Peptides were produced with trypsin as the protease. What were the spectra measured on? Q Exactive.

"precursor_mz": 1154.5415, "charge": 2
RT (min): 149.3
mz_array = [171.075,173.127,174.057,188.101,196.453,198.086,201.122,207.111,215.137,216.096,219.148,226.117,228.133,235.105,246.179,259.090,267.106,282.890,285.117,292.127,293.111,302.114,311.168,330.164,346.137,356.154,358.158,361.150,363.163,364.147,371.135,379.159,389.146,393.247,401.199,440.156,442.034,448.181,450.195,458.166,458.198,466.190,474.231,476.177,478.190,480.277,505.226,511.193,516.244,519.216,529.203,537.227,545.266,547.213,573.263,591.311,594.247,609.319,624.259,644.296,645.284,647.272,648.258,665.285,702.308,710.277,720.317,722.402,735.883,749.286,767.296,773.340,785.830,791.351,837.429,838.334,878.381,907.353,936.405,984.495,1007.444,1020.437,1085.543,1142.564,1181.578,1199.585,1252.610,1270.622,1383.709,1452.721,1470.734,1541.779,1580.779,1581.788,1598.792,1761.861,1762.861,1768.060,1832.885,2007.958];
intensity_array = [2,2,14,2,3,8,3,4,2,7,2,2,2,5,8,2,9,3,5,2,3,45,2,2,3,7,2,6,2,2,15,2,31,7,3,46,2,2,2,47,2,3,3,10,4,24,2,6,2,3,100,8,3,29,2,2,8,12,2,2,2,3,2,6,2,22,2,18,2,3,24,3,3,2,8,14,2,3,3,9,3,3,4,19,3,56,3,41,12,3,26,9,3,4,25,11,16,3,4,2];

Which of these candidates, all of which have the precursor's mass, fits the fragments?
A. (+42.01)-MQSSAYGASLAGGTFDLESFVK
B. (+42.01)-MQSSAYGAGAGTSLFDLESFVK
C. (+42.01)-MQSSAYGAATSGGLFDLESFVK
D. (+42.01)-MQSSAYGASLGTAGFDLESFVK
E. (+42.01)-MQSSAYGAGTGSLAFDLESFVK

Answer: A ((+42.01)-MQSSAYGASLAGGTFDLESFVK).

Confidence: firm, 99%
Assignments:
ion	m/z
y2	246.18
y3	393.25
y4	480.28
y5	609.32
y6	722.40
y7	837.43
y8	984.50
y9	1085.54
y10	1142.56
y11	1199.59
y12	1270.62
y13	1383.71
y14	1470.73
y15	1541.78
y16	1598.79
y17	1761.86
y18	1832.89
b1	174.06
b2	302.11
b3	389.15
b4	476.18
b5	547.21
b6	710.28
b7	767.30
b8	838.33
y5-H2O	591.31
y11-H2O	1181.58
y12-H2O	1252.61
y14-H2O	1452.72
y16-H2O	1580.78
b3-H2O	371.14
b4-H2O	458.17
b5-H2O	529.20
b7-H2O	749.29
b9-H2O	907.35
b10-H2O	1020.44
a3	361.15
a4	448.18
a5	519.22
internal-SL-CO	173.13
internal-QS-CO	188.10
internal-QS-H2O	198.09
internal-SL	201.12
internal-AY-CO	207.11
internal-QS	216.10
internal-AY	235.11
internal-AYG	292.13
internal-LES	330.16
internal-TFD-H2O	346.14
internal-DLE	358.16
internal-AYGA	363.16
internal-TFD	364.15
internal-SAYG	379.16
internal-FDLE	505.23
y16-H2O isotope	1581.79
y17 isotope	1762.86